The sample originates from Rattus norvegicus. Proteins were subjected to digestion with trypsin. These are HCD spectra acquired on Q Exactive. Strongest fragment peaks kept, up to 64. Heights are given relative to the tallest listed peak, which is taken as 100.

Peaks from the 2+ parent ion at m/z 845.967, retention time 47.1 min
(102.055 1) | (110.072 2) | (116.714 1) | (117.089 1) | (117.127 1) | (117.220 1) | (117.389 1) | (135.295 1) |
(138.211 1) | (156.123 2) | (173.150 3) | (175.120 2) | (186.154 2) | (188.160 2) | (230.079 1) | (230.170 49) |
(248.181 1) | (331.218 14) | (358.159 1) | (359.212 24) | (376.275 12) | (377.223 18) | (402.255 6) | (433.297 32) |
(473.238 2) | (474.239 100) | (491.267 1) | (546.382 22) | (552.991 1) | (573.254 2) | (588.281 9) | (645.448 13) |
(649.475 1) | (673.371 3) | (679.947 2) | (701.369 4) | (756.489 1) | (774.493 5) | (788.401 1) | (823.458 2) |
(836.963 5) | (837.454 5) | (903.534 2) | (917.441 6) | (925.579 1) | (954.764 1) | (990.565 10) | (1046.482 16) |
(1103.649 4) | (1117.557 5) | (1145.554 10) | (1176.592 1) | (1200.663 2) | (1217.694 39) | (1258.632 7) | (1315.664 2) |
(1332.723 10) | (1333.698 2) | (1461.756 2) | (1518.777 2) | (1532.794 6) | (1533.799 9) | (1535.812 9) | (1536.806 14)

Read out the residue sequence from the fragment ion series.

The precursor's neutral mass is 1689.919 Da, given m/z 845.967 and charge 2+.

y series, C-terminal end first, starting from the mass of water plus a proton (19.018):
y1 376.275: +357.257 = K(+229.16)
y2 433.297: +57.022 = G
y3 546.382: +113.085 = L/I
y4 645.448: +99.066 = V
y5 774.493: +129.045 = E
y6 903.534: +129.041 = E
y7 990.565: +87.031 = S
y8 1103.649: +113.084 = L/I
y9 1217.694: +114.045 = N
y10 1332.723: +115.029 = tentatively D
What remains between the final y ion and the whole peptide (MH+)? 358.20 = E with the terminal +229.16

b ladder as read from the N-terminus, with a proton (1.007) as the base:
b1 359.212: +358.205 = E with the terminal +229.16
b2 474.239: +115.027 = tentatively D
b3 588.281: +114.042 = N
b4 701.369: +113.088 = L/I
b5 788.401: +87.032 = S
b6 917.441: +129.040 = E
b7 1046.482: +129.041 = E
b8 1145.554: +99.072 = V
b9 1258.632: +113.078 = L/I
b10 1315.664: +57.032 = G
Step from the last b ion to MH+ less water: 357.25 = K(+229.16)

These singly charged ions give only part of the sequence: (+229.16)-E[gap 115.027]NLSEEVLGK(+229.16). I and L are not distinguished.

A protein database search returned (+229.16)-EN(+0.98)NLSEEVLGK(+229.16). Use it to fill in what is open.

The gap of 115.027 is N(+0.98), calculated 115.027.
Peptide mass: 1689.919 Da (calculated).

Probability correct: 99%
Matched peaks: 102.055 [Imm-E], 230.079 [internal N(+0.98)N], 230.170 [cleaved tag], 331.218 [a1], 358.159 [internal EEV], 359.212 [b1], 376.275 [y1], 433.297 [y2], 474.239 [b2], 546.382 [y3], 588.281 [b3], 645.448 [y4], 673.371 [a4], 701.369 [b4], 756.489 [y5-18], 774.493 [y5], 788.401 [b5], 836.963 [precursor-18^2+], 837.454 [precursor-17^2+], 903.534 [y6], 917.441 [b6], 990.565 [y7], 1046.482 [b7], 1103.649 [y8], 1117.557 [a8], 1145.554 [b8], 1200.663 [y9-17], 1217.694 [y9], 1258.632 [b9], 1315.664 [b10], 1332.723 [y10]